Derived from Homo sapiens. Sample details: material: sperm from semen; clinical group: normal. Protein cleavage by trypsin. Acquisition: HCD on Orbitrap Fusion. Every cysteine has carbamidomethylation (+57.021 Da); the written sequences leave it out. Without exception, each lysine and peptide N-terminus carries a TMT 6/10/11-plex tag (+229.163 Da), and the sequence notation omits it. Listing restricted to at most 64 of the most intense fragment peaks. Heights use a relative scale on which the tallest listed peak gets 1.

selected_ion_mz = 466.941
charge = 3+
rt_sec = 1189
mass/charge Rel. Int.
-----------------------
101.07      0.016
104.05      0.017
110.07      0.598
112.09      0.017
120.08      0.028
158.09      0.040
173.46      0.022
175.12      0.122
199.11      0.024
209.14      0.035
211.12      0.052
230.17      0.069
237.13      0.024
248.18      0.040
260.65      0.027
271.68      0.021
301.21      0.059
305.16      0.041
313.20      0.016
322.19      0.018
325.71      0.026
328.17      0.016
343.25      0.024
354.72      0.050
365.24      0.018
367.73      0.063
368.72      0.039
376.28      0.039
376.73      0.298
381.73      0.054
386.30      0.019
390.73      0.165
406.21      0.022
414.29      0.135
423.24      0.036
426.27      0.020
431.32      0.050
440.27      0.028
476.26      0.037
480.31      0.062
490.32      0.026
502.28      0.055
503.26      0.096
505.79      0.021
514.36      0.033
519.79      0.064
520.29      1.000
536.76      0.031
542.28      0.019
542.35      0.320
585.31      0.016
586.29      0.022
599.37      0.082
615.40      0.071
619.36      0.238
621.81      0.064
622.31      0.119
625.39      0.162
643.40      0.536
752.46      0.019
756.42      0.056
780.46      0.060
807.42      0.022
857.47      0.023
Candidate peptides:
  ALQTHVPTFR [0.99]
Calculated monoisotopic mass: 1397.7982 Da; Matched intensity: 75%; Source protein: Radial spoke head 14 homolog (RSPH14, Q9UHP6); Position in protein: 308-317; Taxon: Homo sapiens; Precursor neutral mass: 1397.801 Da
Matched peaks:
y1 +R: 175.12
y2 +F: 322.19
y3 +T: 423.24
y4 +P: 520.29
y4++: 260.65
y5 +V: 619.36
y6 +H: 756.42
y7 +T: 857.47
b1 +A: 301.21
b2 +L: 414.29
b3 +Q: 542.35
b4 +T: 643.40
b5 +H: 780.46
b5++: 390.73
b6++ +V: 440.27
y1-NH3: 158.09
y2-NH3: 305.16
y3-NH3: 406.21
y4-H2O: 502.28
y4-NH3: 503.26
b4-H2O: 625.39
b5-H2O++: 381.73
a2: 386.30
a3: 514.36
a4: 615.40
a5: 752.46
internal PT: 199.11
internal HV-CO: 209.14
internal HV: 237.13
imm Q: 101.07
imm H: 110.07
imm R-NH3: 112.09
imm F: 120.08
intact tag: 230.17